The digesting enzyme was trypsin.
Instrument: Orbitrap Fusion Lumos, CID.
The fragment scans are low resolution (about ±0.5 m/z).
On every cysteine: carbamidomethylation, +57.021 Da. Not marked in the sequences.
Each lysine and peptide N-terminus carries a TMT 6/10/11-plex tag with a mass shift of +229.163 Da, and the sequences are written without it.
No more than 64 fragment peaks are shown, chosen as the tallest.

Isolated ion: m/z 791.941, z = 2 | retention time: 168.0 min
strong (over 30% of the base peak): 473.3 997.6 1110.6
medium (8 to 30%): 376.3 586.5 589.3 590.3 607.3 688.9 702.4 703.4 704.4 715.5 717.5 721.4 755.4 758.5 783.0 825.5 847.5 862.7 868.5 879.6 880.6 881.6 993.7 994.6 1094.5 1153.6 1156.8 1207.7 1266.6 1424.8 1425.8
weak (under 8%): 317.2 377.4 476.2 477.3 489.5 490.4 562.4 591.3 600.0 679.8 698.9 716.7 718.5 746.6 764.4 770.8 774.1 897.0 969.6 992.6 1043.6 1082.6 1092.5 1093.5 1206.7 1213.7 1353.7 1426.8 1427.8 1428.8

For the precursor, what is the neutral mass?
Neutral mass = 2 × (m/z − 1.00728) = 1581.867 Da.

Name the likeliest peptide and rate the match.
SLCMFEIPK [very high, 99%]

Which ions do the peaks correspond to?
317.2 b1, 376.3 y1, 377.4 y1 13C, 473.3 y2, 562.4 a3, 586.5 y3, 590.3 b3, 591.3 b3 13C, 703.4 b4-18, 715.5 y4, 721.4 b4, 783.0 parent-18^2+, 862.7 y5, 868.5 b5, 969.6 a6, 993.7 y6, 994.6 y6 13C, 997.6 b6, 1082.6 a7, 1092.5 b7-18, 1110.6 b7, 1153.6 y7, 1207.7 b8, 1266.6 y8